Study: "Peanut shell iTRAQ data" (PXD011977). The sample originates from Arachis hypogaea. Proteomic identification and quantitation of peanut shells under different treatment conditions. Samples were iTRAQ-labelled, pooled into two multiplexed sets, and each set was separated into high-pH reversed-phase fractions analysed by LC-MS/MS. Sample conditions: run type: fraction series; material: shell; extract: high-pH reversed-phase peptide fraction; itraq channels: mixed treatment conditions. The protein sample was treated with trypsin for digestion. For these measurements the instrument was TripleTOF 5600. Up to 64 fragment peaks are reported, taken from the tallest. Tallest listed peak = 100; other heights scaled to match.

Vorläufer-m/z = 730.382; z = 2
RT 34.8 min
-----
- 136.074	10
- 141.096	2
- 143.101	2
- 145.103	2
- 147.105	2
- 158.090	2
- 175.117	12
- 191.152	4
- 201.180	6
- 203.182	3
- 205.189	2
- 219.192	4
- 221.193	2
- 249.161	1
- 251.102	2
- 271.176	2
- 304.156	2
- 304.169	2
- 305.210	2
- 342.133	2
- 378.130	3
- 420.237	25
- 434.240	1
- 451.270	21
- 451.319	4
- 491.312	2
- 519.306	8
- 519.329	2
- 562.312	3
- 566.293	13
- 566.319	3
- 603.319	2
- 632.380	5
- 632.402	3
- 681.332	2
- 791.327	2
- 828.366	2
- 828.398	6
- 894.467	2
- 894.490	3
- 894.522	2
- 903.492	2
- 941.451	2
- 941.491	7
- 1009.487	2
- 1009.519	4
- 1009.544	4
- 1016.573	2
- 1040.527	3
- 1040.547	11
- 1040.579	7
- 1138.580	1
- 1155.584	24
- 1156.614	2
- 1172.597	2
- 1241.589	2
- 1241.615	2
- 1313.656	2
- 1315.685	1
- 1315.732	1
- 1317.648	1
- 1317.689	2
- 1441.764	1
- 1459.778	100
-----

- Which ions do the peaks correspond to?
  immonium Y (136.074); y1-NH3 (158.090); y1 (175.117); y2-NH3 (271.176); internal FDD (378.130); b1 (420.237); y3-NH3 (434.240); y3 (451.270); a2 (491.312); b2 (519.306); y4 (566.293); b3 (632.402); y5 (681.332); y6 (828.398); b5 (894.490); y7 (941.491); b6 (1009.519); y8 (1040.547); b7 (1172.597); precursor (1459.778)

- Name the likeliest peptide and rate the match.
  (itraq8)-DVIFDDYLR (confidence 99%)

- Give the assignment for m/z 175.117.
  m/z 175.117 is assigned as y1, that is, the last residue (R), charge 1+.

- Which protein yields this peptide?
  Malate dehydrogenase [NADP], chloroplastic (Ahy_B09g098555, A0A444XRL1), residues 389 to 397; the same sequence is also encoded elsewhere (other genes: 1).